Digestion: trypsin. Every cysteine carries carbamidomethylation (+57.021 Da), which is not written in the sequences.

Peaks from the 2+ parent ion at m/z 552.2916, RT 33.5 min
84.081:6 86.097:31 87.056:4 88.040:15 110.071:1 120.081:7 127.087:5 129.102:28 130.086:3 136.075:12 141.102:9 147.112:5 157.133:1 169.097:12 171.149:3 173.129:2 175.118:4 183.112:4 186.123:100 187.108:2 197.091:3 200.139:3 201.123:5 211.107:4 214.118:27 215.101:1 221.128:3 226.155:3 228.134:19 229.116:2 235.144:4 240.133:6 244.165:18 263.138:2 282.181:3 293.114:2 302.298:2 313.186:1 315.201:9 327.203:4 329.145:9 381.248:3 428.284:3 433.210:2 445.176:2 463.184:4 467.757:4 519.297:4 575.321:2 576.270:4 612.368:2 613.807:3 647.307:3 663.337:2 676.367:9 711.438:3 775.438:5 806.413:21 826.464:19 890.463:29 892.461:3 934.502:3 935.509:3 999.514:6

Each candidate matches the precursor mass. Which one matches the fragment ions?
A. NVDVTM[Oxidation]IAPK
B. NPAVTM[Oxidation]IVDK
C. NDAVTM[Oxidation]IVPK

Answer: A

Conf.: secure
Interpreted peaks: y1 = 147.112, y2 = 244.165, y3 = 315.201, y4 = 428.284, y5 = 575.321, y6 = 676.367, y7 = 775.438, y8 = 890.463, b2 = 214.118, b3 = 329.145, y1-H2O = 129.102, y1-NH3 = 130.086, y2-H2O = 226.155, y6-CH4SO = 612.368, y7-CH4SO = 711.438, y8-CH4SO = 826.464, b2-NH3 = 197.091, a1 = 87.056, a2 = 186.123, internal AP-CO = 141.102, internal AP = 169.097, internal VT-CO = 173.129, internal VT-H2O = 183.112, internal VD-CO = 187.108, internal VT = 201.123, internal VD = 215.101, internal IAP = 282.181, internal TM[Oxidation]IA = 433.210, internal DVTM[Oxidation] = 463.184, K-NH3 immonium = 84.081, L/I immonium = 86.097, D immonium = 88.040